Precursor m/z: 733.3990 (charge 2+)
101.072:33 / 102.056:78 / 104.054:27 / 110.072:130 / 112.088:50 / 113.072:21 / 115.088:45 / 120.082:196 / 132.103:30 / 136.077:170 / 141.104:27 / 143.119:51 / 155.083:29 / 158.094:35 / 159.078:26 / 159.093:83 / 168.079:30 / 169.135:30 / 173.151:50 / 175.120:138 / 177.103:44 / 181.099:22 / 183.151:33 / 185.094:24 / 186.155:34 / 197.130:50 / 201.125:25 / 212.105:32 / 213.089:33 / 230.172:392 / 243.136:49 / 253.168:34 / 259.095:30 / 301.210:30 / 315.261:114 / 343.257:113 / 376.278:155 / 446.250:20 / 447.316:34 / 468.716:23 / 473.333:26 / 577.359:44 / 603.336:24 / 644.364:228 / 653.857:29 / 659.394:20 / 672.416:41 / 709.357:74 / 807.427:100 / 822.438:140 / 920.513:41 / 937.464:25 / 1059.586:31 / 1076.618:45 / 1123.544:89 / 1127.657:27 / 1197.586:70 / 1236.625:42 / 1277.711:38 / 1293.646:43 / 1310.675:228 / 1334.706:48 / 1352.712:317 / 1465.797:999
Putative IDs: {"[+229.1629]-LWDYLREEL": "firm"}
Modified residues: a TMT 6/10/11-plex tag on the N-terminus
Theoretical neutral mass: 1464.7816 Da
Error: +1.3 ppm
Explained intensity: 53%
Organism: Cupriavidus necator
Interpreted peaks: 1465.797 = precursor | 230.172 = whole tag | 644.364 = b3 | 136.077 = imm(Y) | 822.438 = y6 | 315.261 = a1 | 343.257 = b1 | 807.427 = b4 | 1123.544 = y8 | 159.093 = imm(W) | 102.056 = imm(E) | 112.088 = imm(R-NH3) | 243.136 = y2-H2O | 1334.706 = b8 | 1076.618 = b6 | 920.513 = b5 | 1059.586 = b6-NH3 | 132.103 = y1 | 937.464 = y7 | 603.336 = b7++

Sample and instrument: Origin (species): Cupriavidus necator H16. The proteins underwent trypsin digestion. Data acquired on Q Exactive. Fragment m/z values are singly charged equivalents where a charge could be assigned, and as recorded otherwise.